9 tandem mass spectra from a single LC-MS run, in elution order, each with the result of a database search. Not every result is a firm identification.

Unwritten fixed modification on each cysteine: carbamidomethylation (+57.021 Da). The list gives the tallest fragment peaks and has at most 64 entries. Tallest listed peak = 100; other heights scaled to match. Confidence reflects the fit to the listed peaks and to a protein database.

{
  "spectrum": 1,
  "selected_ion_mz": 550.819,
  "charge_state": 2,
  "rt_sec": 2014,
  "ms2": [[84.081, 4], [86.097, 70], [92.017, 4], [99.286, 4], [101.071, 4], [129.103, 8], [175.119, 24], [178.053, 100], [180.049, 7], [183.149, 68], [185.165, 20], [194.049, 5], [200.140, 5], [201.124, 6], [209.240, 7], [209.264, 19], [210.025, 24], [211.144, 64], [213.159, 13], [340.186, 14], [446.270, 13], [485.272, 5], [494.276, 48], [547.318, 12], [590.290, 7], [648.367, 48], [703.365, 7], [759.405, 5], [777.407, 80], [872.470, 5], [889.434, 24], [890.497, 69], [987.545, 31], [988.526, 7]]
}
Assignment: IPLETTATVR, probability 99%
Mods: none | Molecular formula: C48H85N13O16 | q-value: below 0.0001 | Protein match: CobQ/CobB/MinD/ParA nucleotide binding domain-containing protein (RAM_02565, A0A9R0NQY0) | Protein positions: 242-251 | Measured neutral mass: 1099.623 Da | Stretches of unproven order: A7-V9
Fragment ions: 175.119 y1 +R, 446.270 y4 +ATV, 547.318 y5 +T, 648.367 y6 +T, 777.407 y7 +E, 890.497 y8 +L, 987.545 y9 +P, 494.276 y9^2+, 211.144 b2 +IP, 759.405 y7-18, 485.272 y9-18^2+, 183.149 a2, 201.124 internal-TV, 340.186 internal-PLE, 86.097 immonium L/I

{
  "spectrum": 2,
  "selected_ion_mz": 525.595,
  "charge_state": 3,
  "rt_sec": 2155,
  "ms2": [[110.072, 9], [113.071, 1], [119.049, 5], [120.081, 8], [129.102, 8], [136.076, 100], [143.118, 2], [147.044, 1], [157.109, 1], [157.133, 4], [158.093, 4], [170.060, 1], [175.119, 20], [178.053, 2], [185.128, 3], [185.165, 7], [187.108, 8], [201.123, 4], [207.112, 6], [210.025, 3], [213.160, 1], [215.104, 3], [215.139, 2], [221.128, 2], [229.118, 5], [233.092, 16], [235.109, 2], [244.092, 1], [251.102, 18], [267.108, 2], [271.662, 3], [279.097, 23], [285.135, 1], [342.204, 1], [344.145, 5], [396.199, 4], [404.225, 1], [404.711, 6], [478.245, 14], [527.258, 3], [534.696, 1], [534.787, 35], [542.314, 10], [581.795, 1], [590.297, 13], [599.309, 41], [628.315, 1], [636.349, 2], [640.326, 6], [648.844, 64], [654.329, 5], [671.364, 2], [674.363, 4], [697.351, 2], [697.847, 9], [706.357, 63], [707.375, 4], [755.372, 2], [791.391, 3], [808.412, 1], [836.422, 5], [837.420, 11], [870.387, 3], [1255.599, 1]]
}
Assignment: YDVELFHEPNRR, probability 99%
Mods: none | Molecular formula: C70H103N21O21 | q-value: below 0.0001 | Protein match: Ribosome hibernation promoting factor (hpf, A0A9R0P5F3) | Protein positions: 37-48 | Measured neutral mass: 1573.763 Da | Stretches of unproven order: P9-R11
Fragment ions: 175.119 y1 +R, 542.314 y4 +PNR, 271.662 y4^2+, 671.364 y5 +E, 808.412 y6 +H, 404.711 y6^2+, 478.245 y7^2+ +F, 534.787 y8^2+ +L, 599.309 y9^2+ +E, 648.844 y10^2+ +V, 706.357 y11^2+ +D, 279.097 b2 +YD, 157.109 y1-18, 158.093 y1-17, 654.329 y5-17, 791.391 y6-17, 396.199 y6-17^2+, 590.297 y9-18^2+, 640.326 y10-17^2+, 697.351 y11-18^2+, 697.847 y11-17^2+, 251.102 a2, 187.108 internal-DV-28, 201.123 internal-VE-28, 215.104 internal-DV, 229.118 internal-VE, 267.108 internal-HE, 285.135 internal-FH, 342.204 internal-VEL, 344.145 internal-DVE, 527.258 internal-ELFH, 110.072 immonium H, 120.081 immonium F, 136.076 immonium Y

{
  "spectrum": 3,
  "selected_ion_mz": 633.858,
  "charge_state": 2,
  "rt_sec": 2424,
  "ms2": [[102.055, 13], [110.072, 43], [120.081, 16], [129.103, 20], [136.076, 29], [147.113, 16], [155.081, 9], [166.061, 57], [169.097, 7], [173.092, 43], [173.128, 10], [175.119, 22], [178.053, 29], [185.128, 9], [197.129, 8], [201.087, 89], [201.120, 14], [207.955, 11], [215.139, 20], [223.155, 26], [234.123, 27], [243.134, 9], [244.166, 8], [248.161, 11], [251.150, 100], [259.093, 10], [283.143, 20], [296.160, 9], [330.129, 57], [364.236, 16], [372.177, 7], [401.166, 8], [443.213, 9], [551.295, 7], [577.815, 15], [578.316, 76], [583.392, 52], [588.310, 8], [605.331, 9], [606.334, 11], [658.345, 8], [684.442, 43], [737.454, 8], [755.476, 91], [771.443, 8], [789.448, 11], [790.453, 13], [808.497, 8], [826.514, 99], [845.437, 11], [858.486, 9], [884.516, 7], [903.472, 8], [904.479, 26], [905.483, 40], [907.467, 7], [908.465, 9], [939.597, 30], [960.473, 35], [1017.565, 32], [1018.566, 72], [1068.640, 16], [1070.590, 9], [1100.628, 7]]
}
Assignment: IHLDALGGELTK, probability 90%
Mods: none | Molecular formula: C56H95N15O18 | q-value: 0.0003 | Protein match: Adenosylhomocysteinase (ahcY, A0A9R0UD78) | Protein positions: 455-466 | Measured neutral mass: 1265.701 Da | Stretches of unproven order: I1-H2, D4-L10
Fragment ions: 147.113 y1 +K, 248.161 y2 +T, 903.472 y9, 251.150 b2 +IH, 364.236 b3 +L, 129.103 y1-18, 223.155 a2, 102.055 immonium E, 110.072 immonium H

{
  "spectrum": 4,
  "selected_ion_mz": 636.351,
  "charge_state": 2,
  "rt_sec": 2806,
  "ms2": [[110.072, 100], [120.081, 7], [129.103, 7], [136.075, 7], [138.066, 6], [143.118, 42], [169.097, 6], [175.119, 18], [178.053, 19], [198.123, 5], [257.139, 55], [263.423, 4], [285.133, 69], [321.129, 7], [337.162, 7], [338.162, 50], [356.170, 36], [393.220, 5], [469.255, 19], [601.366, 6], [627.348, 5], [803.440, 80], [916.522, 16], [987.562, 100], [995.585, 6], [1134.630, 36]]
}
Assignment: HFALPAIEFAR, probability 99%
Mods: none | Molecular formula: C61H90N16O14 | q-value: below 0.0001 | Protein match: Large ribosomal subunit protein bL25 (rplY, A0A9R0P659) | Protein positions: 41-51 | Measured neutral mass: 1270.687 Da | Stretches of unproven order: P5-E8, F9-A10
Fragment ions: 175.119 y1 +R, 393.220 y3 +FA, 803.440 y7, 916.522 y8 +L, 987.562 y9 +A, 1134.630 y10 +F, 285.133 b2 +HF, 356.170 b3 +A, 469.255 b4 +L, 338.162 b3-18, 257.139 a2, 627.348 precursor-18^2+, 169.097 internal-PA, 110.072 immonium H, 120.081 immonium F

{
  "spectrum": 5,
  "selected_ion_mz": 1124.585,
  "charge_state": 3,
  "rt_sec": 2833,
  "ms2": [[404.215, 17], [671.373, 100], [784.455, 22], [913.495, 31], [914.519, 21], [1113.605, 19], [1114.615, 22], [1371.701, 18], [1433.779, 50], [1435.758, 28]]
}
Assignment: GAPVVSIRPGAVEAEPAEGAAAEETVELPAVDAAK, probability 60%
Measured neutral mass: 3370.733 Da
Fragment ions: 404.215 y4, 671.373 y7 +PAV, 784.455 y8 +L, 913.495 y9 +E, 1113.605 y11 +TV, 1371.701 y13 +EE, 1433.779 b15, 1114.615 y11 isotope

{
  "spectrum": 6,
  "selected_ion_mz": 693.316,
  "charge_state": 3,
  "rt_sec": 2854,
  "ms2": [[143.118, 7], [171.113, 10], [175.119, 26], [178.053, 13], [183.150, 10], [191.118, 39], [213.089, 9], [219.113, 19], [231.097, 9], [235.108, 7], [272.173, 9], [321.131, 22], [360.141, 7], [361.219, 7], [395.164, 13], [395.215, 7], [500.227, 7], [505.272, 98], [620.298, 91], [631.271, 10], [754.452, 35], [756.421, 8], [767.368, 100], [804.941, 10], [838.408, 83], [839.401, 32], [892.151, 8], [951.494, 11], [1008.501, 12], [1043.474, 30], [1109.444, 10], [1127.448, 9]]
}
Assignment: AFTEEAYEEGLAFDGSSVR, probability 99%
Mods: none | Molecular formula: C91H132N22O34 | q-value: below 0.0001 | Protein match: Glutamine synthetase (RAM_06235, A0A9R0NSC7) | Protein positions: 40-58 | Measured neutral mass: 2076.926 Da | Stretches of unproven order: A1-F2, T3-E9, G15-S16, S17-V18
Fragment ions: 175.119 y1 +R, 361.219 y3 +SV, 505.272 y5 +GS, 620.298 y6 +D, 767.368 y7 +F, 838.408 y8 +A, 951.494 y9 +L, 1008.501 y10 +G, 219.113 b2 +AF, 1127.448 b10, 631.271 b6-18, 1109.444 b10-18, 191.118 a2, 143.118 internal-GL-28, 171.113 internal-GL, 213.089 internal-TE-18, 231.097 internal-TE, 235.108 internal-AY, 360.141 internal-TEE

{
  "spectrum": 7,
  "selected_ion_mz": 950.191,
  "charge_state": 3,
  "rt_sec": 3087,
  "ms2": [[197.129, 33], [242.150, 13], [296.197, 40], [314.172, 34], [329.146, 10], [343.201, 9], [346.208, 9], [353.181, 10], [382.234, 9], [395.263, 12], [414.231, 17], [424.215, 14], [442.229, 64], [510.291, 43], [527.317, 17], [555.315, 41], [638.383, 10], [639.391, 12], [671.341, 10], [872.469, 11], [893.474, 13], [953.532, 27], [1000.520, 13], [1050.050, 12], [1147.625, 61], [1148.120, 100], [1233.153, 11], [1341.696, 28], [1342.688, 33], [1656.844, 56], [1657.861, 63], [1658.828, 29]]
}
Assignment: AIEAGLPVVVDKPFAPTAAEAEQVVGAAK, probability 90%
Mods: none | Molecular formula: C129H210N32O40 | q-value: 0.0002 | Protein match: Gfo/Idh/MocA family oxidoreductase (RAM_47635, A0A9R0PA01) | Protein positions: 86-114 | Measured neutral mass: 2847.551 Da | Stretches of unproven order: A1-E3, A4-G5, P7-K12, P13-A15, P16-E20, A21-V25, G26-K29
Fragment ions: 346.208 y4, 872.469 y9, 1341.696 y14, 671.341 y14^2+, 1656.844 y17 +PFA, 1147.625 y23^2+, 314.172 b3 +AIE, 442.229 b5 +AG, 555.315 b6 +L, 527.317 y6-17, 424.215 b5-18, 414.231 a5, 242.150 internal-AGL, 296.197 internal-PVV, 329.146 internal-AEQ, 395.263 internal-PVVV, 510.291 internal-PVVVD, 638.383 internal-PVVVDK, 1148.120 y23^2+ isotope, 1342.688 y14 isotope, 1657.861 y17 isotope

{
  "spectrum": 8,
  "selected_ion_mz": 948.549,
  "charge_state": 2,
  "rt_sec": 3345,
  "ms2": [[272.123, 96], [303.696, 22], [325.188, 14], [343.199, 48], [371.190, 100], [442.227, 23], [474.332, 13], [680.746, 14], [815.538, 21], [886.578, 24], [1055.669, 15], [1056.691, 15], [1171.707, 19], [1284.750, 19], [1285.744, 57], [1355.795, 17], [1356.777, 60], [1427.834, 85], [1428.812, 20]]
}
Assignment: VDGVVAANDGLAGAVITILK, probability 90%
Mods: none | Molecular formula: C84H146N22O27 | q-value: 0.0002 | Protein match: Sugar ABC transporter periplasmic protein (RAM_13120, A0A9R0U7X1) | Protein positions: 241-260 | Measured neutral mass: 1895.083 Da | Stretches of unproven order: V1-G3, V5-A6, N8-D9, G10-I16, T17-K20
Fragment ions: 474.332 y4, 1055.669 y11, 1284.750 y13 +ND, 1355.795 y14 +A, 272.123 b3 +VDG, 371.190 b4 +V, 343.199 a4

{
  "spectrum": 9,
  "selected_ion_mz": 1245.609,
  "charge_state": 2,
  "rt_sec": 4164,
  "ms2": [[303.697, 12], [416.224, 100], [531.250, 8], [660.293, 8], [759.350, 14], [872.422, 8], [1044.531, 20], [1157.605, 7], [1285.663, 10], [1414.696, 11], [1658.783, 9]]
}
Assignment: LTFGGEDLGWEGALATIVEDPGSR, probability 90%
Mods: none | Molecular formula: C110H168N28O38 | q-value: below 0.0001 | Protein match: Gamma-glutamylcyclotransferase (RAM_04685, A0A9R0U6B2) | Protein positions: 26-49 | Measured neutral mass: 2489.203 Da | Stretches of unproven order: L1-W10, G12-A13, A15-I17, P21-R24
Fragment ions: 416.224 y4, 531.250 y5 +D, 660.293 y6 +E, 759.350 y7 +V, 1044.531 y10 +ATI, 1157.605 y11 +L, 1285.663 y13 +GA, 1414.696 y14 +E, 872.422 b9-18

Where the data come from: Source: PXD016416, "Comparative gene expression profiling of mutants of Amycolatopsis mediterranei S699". The biological source of the sample is Amycolatopsis mediterranei S699. The protease here was trypsin. Data acquired on Q Exactive.